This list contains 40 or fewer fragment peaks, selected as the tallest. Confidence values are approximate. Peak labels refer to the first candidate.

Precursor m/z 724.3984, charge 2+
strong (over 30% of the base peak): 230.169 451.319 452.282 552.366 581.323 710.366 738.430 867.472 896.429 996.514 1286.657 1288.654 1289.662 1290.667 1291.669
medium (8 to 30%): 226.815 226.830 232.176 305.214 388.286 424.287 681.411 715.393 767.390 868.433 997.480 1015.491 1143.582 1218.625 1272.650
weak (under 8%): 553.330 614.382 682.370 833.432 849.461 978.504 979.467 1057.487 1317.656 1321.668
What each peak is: y1 +K[+304.2071] 451.319; y2 +T 552.366; y3 +E 681.411; y4 +G 738.430; y5 +E 867.472; y6 +E 996.514; b1 +[+304.2071]-F 452.282; b2 +E 581.323; b3 +E 710.366; b4 +G 767.390; b5 +E 896.429; b6 +T 997.480; y5-H2O 849.461; y6-H2O 978.504; b6-H2O 979.467; a1 424.287; a2 553.330; a3 682.370; a5 868.433; parent-H2O²⁺ 715.393; cleaved tag 305.214
Potential peptides:
- [+304.2071]-FEEGETK[+304.2071] (prob. 99%)
PTMs: a TMTpro tag on the N-terminus and a TMTpro tag on K7; Formula: C52[13C]14H104N10[15N]4O21; Explained intensity: 42%; Bonds covered: 6 of 6; Protein: Phosphoglycerate kinase (pgk, P62410); Species: Bdellovibrio bacteriovorus; Neutral mass: 1446.782 Da

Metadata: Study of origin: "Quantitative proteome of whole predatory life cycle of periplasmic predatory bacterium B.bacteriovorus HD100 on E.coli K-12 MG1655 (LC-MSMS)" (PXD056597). Sampled organism(s): Bdellovibrio bacteriovorus HD100. The sample: strain: HD100 and K-12 MG1655; material: cell pellet; genotype: wild type; medium: Ca/HEPES buffer. Proteins were proteolysed with trypsin. Instrument for these spectra: Orbitrap Fusion Lumos.